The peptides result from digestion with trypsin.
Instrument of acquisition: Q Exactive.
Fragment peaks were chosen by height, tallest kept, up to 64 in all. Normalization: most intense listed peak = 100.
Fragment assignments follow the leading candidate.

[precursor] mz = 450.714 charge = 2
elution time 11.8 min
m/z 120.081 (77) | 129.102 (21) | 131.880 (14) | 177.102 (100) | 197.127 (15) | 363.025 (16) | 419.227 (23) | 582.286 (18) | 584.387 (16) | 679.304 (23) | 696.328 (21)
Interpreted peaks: 419.23 is y4; 582.29 is y5 +Y; 696.33 is y6 +N; 129.10 is y1-H2O; 679.30 is y6-NH3; 177.10 is a2; 120.08 is Imm-F
Call: GFNYGNTK, probability 0.90
Mods: none | Matched intensity: 82% | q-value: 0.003 | Precursor neutral mass: 899.413 Da | Peptide ends: one end was not made by the enzyme | Stretches of unproven order: G1-F2, G5-K8